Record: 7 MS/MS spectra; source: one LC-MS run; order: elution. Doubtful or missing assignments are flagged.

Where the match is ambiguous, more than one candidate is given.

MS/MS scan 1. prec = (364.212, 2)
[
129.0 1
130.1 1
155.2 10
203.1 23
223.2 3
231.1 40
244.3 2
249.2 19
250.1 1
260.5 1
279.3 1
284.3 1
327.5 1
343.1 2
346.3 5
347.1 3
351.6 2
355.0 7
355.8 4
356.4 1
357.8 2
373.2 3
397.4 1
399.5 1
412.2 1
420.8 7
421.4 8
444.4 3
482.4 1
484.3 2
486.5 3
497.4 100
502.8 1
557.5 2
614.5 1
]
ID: VMPGVPK
Match probability: 80%
Peak identities: a2 at 203.1 | b2 at 231.1 | y5(2+) at 249.2 | y5 at 497.4

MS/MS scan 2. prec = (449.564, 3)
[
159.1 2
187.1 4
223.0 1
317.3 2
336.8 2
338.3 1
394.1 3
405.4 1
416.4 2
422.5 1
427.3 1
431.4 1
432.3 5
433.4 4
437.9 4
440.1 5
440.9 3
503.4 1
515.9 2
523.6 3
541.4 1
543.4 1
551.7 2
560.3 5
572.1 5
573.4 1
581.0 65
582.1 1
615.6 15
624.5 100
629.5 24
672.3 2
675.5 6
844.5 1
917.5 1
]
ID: VSDKIEDGADAVK
Match probability: 99%
Peak identities: b2 at 187.1 | y3 at 317.3 | b6(2+) at 336.8 | y4 at 432.3 | y10(2+) at 523.6 | y6 at 560.3 | y11-18(2+) at 572.1 | y11(2+) at 581.0 | y12-18(2+) at 615.6 | y12(2+) at 624.5 | y7 at 675.5 | b8 at 844.5 | y9 at 917.5

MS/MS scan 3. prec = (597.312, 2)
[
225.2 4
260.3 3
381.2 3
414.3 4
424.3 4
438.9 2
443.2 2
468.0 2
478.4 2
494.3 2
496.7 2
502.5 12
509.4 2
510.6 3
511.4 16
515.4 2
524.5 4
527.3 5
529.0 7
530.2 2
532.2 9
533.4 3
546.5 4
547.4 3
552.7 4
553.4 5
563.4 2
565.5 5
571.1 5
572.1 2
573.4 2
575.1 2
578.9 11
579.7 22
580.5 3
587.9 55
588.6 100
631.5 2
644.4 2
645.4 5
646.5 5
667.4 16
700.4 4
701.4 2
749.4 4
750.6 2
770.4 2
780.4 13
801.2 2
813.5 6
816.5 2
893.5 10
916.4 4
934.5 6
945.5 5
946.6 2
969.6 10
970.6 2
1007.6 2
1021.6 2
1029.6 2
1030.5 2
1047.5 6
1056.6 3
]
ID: TAQLLNENYK
Match probability: 99%
Peak identities: b4 at 414.3 | y3 at 424.3 | y8-18(2+) at 502.5 | b5-18 at 509.4 | y8(2+) at 511.4 | b5 at 527.3 | y4 at 553.4 | parent-18(2+) at 588.6 | y5 at 667.4 | b7 at 770.4 | y6 at 780.4 | y7 at 893.5 | y8 at 1021.6 | b9-18 at 1029.6 | b9 at 1047.5

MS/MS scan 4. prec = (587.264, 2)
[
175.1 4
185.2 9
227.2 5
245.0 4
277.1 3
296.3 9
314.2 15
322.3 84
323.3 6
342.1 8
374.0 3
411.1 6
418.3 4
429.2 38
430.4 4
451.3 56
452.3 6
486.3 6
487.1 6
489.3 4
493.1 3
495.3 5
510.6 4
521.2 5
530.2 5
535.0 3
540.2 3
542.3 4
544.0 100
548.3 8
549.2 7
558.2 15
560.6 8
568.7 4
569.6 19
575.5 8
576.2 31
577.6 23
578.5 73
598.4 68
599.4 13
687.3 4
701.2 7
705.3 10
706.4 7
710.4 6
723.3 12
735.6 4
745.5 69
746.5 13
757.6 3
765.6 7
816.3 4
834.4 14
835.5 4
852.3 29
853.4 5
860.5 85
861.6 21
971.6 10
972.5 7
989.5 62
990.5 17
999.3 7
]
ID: SPEDFFEFR
Match probability: 99%
Peak identities: y1 at 175.1 | b2 at 185.2 | b3-18 at 296.3 | b3 at 314.2 | y2 at 322.3 | b4 at 429.2 | b4+i at 430.4 | y3 at 451.3 | y3+i at 452.3 | y7(2+) at 495.3 | y8(2+) at 544.0 | a5 at 548.3 | b5-18 at 558.2 | b5 at 576.2 | parent-18(2+) at 578.5 | y4 at 598.4 | y4+i at 599.4 | b6-18 at 705.3 | b6 at 723.3 | y5 at 745.5 | y5+i at 746.5 | b7-18 at 834.4 | b7-18+i at 835.5 | b7 at 852.3 | b7+i at 853.4 | y6 at 860.5 | y6+i at 861.6 | y7 at 989.5 | y7+i at 990.5

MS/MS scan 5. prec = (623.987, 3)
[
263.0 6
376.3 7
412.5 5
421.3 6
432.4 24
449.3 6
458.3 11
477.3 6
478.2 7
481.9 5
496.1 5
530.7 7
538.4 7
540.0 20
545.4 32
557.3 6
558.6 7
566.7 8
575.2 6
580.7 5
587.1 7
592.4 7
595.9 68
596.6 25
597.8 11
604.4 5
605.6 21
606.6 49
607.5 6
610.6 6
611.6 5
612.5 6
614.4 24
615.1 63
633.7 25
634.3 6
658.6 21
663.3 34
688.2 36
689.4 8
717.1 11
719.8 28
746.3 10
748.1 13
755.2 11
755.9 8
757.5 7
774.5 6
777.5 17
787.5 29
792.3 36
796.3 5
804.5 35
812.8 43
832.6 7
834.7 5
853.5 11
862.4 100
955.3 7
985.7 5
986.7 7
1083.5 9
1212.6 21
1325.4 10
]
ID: VYLTDAEYQELIDAVK
Match probability: 99%
Peak identities: b3 at 376.3 | y4 at 432.4 | y8(2+) at 458.3 | b4 at 477.3 | b8(2+) at 478.2 | y9(2+) at 540.0 | y5 at 545.4 | b5 at 592.4 | y10(2+) at 604.4 | b10(2+) at 606.6 | y6 at 658.6 | b6 or b11(2+) at 663.3 | b12(2+) at 719.8 | y13(2+) at 748.1 | b7-18 at 774.5 | b13(2+) at 777.5 | y7 at 787.5 | b7 at 792.3 | y14(2+) at 804.5 | b14(2+) at 812.8 | b15-18(2+) at 853.5 | b15(2+) at 862.4 | b8 at 955.3 | b9 at 1083.5 | b10 at 1212.6

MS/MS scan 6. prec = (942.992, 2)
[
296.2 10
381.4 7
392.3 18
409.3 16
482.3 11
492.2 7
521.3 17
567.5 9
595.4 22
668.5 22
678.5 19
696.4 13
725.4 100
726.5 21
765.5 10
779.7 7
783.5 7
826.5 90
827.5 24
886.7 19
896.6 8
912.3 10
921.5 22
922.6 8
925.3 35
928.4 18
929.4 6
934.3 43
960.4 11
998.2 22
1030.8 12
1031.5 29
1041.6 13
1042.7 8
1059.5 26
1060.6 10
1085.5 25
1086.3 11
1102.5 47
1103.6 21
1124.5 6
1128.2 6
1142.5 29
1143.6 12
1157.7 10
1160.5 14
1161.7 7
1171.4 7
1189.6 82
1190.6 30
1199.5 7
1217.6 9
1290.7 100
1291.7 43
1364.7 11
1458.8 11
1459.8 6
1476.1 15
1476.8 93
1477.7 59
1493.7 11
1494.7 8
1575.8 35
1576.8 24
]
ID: LPVVWTSYLTGFETGSK
Match probability: 99%
Peak identities: a4 at 381.4 | y4 at 392.3 | b4 at 409.3 | y5 at 521.3 | a5 at 567.5 | b5 at 595.4 | a6 or y6 at 668.5 | b6-18 at 678.5 | b6 at 696.4 | y7 at 725.4 | y7+i at 726.5 | b7-18 at 765.5 | b7 at 783.5 | y8 at 826.5 | y8+i at 827.5 | y16(2+) at 886.7 | y9-18 at 921.5 | y9-18+i at 922.6 | parent-18(2+) at 934.3 | b9-18 at 1041.6 | b9-18+i at 1042.7 | b9 at 1059.5 | b9+i at 1060.6 | y10-17 at 1085.5 | y10 at 1102.5 | y10+i at 1103.6 | y11-18 at 1171.4 | y11 at 1189.6 | y11+i at 1190.6 | b11 at 1217.6 | y12 at 1290.7 | y12+i at 1291.7 | b12 at 1364.7 | y13-18 at 1458.8 | y13-18+i at 1459.8 | y13 at 1476.8 | y13+i at 1477.7 | b13 at 1493.7 | b13+i at 1494.7 | y14 at 1575.8 | y14+i at 1576.8

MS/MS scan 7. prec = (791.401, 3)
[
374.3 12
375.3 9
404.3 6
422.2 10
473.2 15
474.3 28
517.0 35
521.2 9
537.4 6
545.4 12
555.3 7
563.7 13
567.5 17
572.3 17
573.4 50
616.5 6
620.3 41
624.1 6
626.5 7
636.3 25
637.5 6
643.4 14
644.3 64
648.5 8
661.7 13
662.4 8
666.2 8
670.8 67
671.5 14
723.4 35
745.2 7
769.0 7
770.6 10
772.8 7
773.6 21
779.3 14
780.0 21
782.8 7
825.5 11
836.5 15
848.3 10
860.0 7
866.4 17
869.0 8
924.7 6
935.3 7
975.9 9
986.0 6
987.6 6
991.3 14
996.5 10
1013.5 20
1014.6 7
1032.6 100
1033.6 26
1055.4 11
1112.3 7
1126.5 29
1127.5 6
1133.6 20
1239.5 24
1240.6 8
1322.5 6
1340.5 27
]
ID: MNQYETVFILTPVLSDVQM[+15.9949]K
Match probability: 99%
Peak identities: b3 at 374.3 | y3-18 at 404.3 | y3 at 422.2 | y9(2+) at 517.0 | y4 at 521.2 | y10(2+) at 567.5 | b10(2+) at 620.3 | y11(2+) at 624.1 | y5 at 636.3 | y5+i at 637.5 | b5 at 666.2 | b11(2+) at 670.8 | y6 at 723.4 | b13(2+) at 769.0 | b14(2+) at 825.5 | y7 at 836.5 | b7-18 at 848.3 | b15-18(2+) at 860.0 | b7 at 866.4 | b15(2+) at 869.0 | b8-17 at 996.5 | b8 at 1013.5 | y9 at 1032.6 | y9+i at 1033.6 | b9 at 1126.5 | b9+i at 1127.5 | y10 at 1133.6

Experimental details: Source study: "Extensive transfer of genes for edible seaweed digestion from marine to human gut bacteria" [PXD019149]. Source species: Bacteroides thetaiotaomicron. Sample conditions: strain: 3731. Protein cleavage by trypsin. Spectra were recorded on LTQ Orbitrap Classic using CID fragmentation. Low-resolution MS/MS; allow 0.5 m/z on fragment masses.